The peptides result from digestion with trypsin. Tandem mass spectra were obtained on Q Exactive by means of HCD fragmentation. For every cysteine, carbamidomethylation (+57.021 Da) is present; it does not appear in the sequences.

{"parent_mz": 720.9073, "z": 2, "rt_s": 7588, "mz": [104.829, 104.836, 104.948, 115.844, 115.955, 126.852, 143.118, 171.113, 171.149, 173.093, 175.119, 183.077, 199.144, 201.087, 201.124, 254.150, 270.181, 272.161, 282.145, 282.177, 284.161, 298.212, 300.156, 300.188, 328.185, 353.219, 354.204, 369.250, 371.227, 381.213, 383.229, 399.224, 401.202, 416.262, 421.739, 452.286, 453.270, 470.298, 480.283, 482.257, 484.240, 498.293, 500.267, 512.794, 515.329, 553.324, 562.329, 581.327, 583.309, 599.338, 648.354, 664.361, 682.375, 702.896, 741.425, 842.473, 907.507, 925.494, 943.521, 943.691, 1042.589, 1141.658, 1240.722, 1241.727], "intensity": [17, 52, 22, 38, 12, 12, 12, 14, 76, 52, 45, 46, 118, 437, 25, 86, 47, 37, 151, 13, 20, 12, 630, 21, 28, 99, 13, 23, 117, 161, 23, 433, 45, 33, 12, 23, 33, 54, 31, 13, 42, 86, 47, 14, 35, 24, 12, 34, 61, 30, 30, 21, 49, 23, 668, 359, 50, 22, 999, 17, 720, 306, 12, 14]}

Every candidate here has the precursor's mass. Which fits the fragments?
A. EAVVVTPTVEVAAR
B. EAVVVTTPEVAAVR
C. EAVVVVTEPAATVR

B, that is, EAVVVTTPEVAAVR.

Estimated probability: 99%
Fragment ions: 943.521 -> y9; 1042.589 -> y10; 741.425 -> y7; 300.156 -> b3; 201.087 -> b2; 399.224 -> b4; 842.473 -> y8; 1141.658 -> y11; 381.213 -> b4-H2O; 282.145 -> b3-H2O; 199.144 -> int. VV; 371.227 -> a4; 498.293 -> b5; 171.149 -> int. VV-CO; 470.298 -> a5; 173.093 -> a2; 682.375 -> b7-H2O; 270.181 -> int. AVV; 183.077 -> b2-H2O; 175.119 -> y1; 272.161 -> a3; 515.329 -> y5; 581.327 -> b6-H2O; 416.262 -> y4; 480.283 -> b5-H2O; 599.338 -> b6; 201.124 -> int. VT; 369.250 -> int. AVVV; 512.794 -> y10-H2O++; 171.113 -> int. AV; 1241.727 -> y12 M+1; 298.212 -> int. VVV; 143.118 -> int. AV-CO; 421.739 -> y8++; 1240.722 -> y12; 562.329 -> y11-H2O++